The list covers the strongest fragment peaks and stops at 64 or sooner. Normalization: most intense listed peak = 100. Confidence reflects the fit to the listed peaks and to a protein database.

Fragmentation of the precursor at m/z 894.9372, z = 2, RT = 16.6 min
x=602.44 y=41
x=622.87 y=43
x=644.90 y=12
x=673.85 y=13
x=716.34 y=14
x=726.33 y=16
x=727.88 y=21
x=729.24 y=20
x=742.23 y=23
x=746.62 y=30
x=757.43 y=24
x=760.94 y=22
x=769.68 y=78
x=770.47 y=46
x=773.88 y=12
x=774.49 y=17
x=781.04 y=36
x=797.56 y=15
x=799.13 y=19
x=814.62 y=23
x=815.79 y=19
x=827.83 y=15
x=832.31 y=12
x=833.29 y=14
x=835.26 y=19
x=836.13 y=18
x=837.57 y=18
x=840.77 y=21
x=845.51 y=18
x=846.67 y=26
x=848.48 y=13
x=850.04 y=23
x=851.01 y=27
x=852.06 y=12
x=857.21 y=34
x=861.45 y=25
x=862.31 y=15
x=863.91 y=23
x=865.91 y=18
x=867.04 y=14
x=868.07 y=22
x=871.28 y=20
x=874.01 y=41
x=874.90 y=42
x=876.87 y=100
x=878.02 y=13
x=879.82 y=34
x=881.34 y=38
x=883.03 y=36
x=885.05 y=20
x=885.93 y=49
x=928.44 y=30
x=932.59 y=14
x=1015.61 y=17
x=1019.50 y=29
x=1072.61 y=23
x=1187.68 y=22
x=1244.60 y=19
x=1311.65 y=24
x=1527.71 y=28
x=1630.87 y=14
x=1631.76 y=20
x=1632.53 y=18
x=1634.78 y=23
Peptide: [TMT6plex]-GSGGGGPASASGPAASESR [99%]
PTMs: a TMT 6/10/11-plex tag on the N-terminus
Formula: C68[13C]4H118N23[15N]O29
Explained intensity: 25%
Bonds covered: 9 of 18
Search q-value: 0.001
Organism: Homo sapiens
Measured neutral mass: 1787.860 Da
Identified fragments: 602.44 (b6); 622.87 (y14^2); 774.49 (y8); 861.45 (y9); 862.31 (y9+i); 885.93 (precursor-H2O^2); 928.44 (b10); 932.59 (y10); 1015.61 (b11); 1019.50 (y11); 1072.61 (b12); 1187.68 (y13); 1244.60 (y14); 1311.65 (b15); 1527.71 (b17)

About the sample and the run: Sampled organism(s): Homo sapiens. enzyme=trypsin. Run on Orbitrap Fusion Lumos, fragmented with CID. Fragment masses are of low resolution, good to about 0.5 m/z.